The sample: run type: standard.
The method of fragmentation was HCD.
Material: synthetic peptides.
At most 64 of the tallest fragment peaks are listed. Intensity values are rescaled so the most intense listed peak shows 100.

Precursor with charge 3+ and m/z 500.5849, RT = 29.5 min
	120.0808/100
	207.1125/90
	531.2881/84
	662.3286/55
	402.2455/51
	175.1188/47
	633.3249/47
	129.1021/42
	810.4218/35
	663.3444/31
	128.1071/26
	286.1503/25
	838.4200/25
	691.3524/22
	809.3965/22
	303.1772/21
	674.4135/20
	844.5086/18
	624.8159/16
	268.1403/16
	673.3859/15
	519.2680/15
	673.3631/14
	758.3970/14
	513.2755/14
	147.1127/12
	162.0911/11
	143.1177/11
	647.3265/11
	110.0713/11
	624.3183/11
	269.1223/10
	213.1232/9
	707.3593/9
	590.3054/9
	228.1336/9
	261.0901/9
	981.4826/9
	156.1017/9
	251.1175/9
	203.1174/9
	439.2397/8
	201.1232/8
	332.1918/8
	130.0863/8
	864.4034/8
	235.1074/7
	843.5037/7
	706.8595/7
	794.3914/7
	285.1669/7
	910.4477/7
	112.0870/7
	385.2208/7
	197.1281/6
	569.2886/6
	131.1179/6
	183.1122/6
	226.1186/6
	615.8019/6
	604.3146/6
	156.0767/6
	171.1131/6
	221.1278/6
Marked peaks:
- immonium F, 120.0808
- a2, 207.1125
- y4, 531.2881
- y5, 662.3286
- y3, 402.2455
- y1, 175.1188
- y10++, 633.3249
- a7, 810.4218
- y2-NH3, 286.1503
- b7, 838.4200
- b6, 691.3524
- y6, 809.3965
- y2, 303.1772
- y10-NH3++, 624.8159
- b4, 519.2680
- y4-H2O, 513.2755
- y10-H2O++, 624.3183
- y11++ iso1, 707.3593
- b5, 590.3054
- internal VQ, 228.1336
- internal ME, 261.0901
- y8, 981.4826
- b2, 235.1074
- y11++, 706.8595
- y2-H2O, 285.1669
- y7, 910.4477
- immonium R-NH3, 112.0870
- y3-NH3, 385.2208
Putative peptide: SFQRATFMEVQR (confidence 0.99)
PTMs: none; Elemental formula: C65H102N20O19S; Matched intensity: 65%; Residues whose order the peaks leave open: Q3-R4